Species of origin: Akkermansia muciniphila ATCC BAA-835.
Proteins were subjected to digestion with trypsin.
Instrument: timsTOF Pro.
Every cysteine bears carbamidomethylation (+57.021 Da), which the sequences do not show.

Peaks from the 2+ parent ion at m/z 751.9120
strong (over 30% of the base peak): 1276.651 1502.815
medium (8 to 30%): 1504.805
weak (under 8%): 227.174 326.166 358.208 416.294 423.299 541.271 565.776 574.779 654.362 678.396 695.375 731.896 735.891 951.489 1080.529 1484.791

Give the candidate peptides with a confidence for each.
ILPVEGTDFDLRK
Assignment confidence: almost certain, 99%
Alternative assignments: none

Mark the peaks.
b2 227.174 | y3 416.294 | b4 423.299 | y5 678.396 | y12(2+) 695.375 | y8 951.489 | y9 1080.529 | y11 1276.651 | precursor 1502.815

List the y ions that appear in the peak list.
y3, y5, y8, y9, y11 and y12.

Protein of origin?
Aldose 1-epimerase (Amuc_1309, B2URP8), residues 201 to 213.

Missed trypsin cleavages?
1, after R12.